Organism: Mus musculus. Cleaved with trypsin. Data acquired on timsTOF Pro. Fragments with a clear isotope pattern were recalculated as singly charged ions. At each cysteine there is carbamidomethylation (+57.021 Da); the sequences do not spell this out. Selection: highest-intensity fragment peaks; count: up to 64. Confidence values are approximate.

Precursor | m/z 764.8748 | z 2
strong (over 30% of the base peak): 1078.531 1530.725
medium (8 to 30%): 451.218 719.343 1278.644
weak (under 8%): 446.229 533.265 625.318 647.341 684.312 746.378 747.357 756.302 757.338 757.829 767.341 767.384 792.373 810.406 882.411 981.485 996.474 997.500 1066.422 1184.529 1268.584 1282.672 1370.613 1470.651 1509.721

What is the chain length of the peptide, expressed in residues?
12 residues in total.

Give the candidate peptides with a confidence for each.
SYK[Lactyl]PVYWSPSSR
Assignment confidence: 90%

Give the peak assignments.
1078.531 y9 | 451.218 b3 | 1278.644 y10 | 719.343 y6 | 533.265 y5 | 882.411 y7 | 810.406 b6 | 647.341 b5 | 446.229 y4 | 996.474 b7 | 981.485 y8

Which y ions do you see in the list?
y4, y5, y6, y7, y8, y9 and y10.